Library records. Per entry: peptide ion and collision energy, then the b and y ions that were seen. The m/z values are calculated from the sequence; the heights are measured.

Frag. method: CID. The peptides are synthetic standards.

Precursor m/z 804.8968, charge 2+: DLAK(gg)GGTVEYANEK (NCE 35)
300.155=6 <b_3>
390.198=8 <y_3>
428.730=3 <b_8^2+>
461.235=11 <y_4>
542.293=18 <b_4>
599.315=4 <b_5>
624.299=23 <y_5>
655.323=46 <y_11^2+>
656.336=5 <b_6>
690.841=42 <y_12^2+>
731.844=1 <b_13^2+>
747.383=41 <y_13^2+>
753.341=22 <y_6>
757.384=6 <b_7>
852.410=12 <y_7>
856.452=10 <b_8>
953.457=7 <y_8>
985.495=12 <b_9>
1010.479=18 <y_9>
1067.500=100 <y_10>
1148.558=8 <b_10>
1219.595=7 <b_11>
1309.638=6 <y_11>
1333.638=4 <b_12>
1380.675=1 <y_12>
1462.681=4 <b_13>

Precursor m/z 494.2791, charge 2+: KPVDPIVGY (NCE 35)
182.081=25 <y_1>
239.103=57 <y_2>
325.223=4 <b_3>
338.171=26 <y_3>
375.231=3 <b_7^2+>
403.742=5 <b_8^2+>
440.250=16 <b_4>
548.308=15 <y_5>
650.387=50 <b_6>
663.335=4 <y_6>
749.456=100 <b_7>
806.477=31 <b_8>

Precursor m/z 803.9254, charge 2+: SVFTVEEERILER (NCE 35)
304.162=11 <y_2>
334.176=5 <b_3>
408.240=14 <y_6^2+>
417.246=37 <y_3>
435.224=9 <b_4>
472.762=29 <y_7^2+>
530.330=43 <y_4>
534.292=3 <b_5>
537.283=6 <y_8^2+>
539.264=3 <b_9^2+>
586.817=9 <y_9^2+>
595.806=2 <b_10^2+>
637.341=16 <y_10^2+>
652.348=8 <b_11^2+>
663.335=5 <b_6>
686.431=61 <y_5>
710.875=25 <y_11^2+>
716.870=4 <b_12^2+>
760.409=15 <y_12^2+>
792.377=3 <b_7>
815.473=20 <y_6>
921.420=7 <b_8>
944.516=15 <y_7>
1073.559=15 <y_8>
1077.521=31 <b_9>
1172.627=4 <y_9>
1190.605=20 <b_10>
1273.675=7 <y_10>
1303.689=27 <b_11>
1420.743=4 <y_11>
1432.732=100 <b_12>

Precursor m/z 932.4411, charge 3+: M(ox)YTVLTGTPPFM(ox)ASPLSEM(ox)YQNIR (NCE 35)
288.203=2 <y_2>
402.246=6 <y_3>
412.154=2 <b_3>
485.227=1 <y_7^2+>
511.222=2 <b_4>
530.305=4 <y_4>
585.285=1 <y_9^2+>
624.306=4 <b_5>
633.811=11 <y_10^2+>
677.327=3 <y_11^2+>
693.368=6 <y_5>
712.846=2 <y_12^2+>
725.354=8 <b_6>
782.375=3 <b_7>
786.363=11 <y_13^2+>
840.403=12 <y_6>
859.897=4 <y_14^2+>
883.423=26 <b_8>
908.424=9 <y_15^2+>
956.950=100 <y_16^2+>
969.446=4 <y_7>
980.476=4 <b_9>
1007.474=7 <y_17^2+>
1035.985=5 <y_18^2+>
1056.478=9 <y_8>
1077.529=5 <b_10>
1086.509=15 <y_19^2+>
1143.051=4 <y_20^2+>
1169.562=4 <y_9>
1192.585=4 <y_21^2+>
1224.597=3 <b_11>
1243.109=2 <y_22^2+>
1266.615=14 <y_10>
1353.647=3 <y_11>
1371.632=2 <b_12>
1424.684=1 <y_12>
1442.669=2 <b_13>
1529.701=3 <b_14>

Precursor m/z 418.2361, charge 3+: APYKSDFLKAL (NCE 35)
169.097=7 <b_2>
296.197=13 <y_5^2+>
331.234=7 <y_3>
332.160=13 <b_3>
405.195=10 <b_7^2+>
444.318=13 <y_4>
461.737=7 <b_8^2+>
525.785=10 <b_9^2+>
542.805=100 <y_9^2+>
561.303=10 <b_10^2+>
591.386=83 <y_5>
793.445=3 <y_7>

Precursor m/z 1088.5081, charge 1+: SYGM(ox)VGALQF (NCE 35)
407.229=2 <y_3>
455.159=5 <b_4>
478.266=1 <y_4>
535.287=8 <y_5>
554.228=12 <b_5>
611.249=6 <b_6>
634.356=23 <y_6>
682.286=28 <b_7>
781.391=5 <y_7>
795.371=75 <b_8>
838.413=30 <y_8>
923.429=100 <b_9>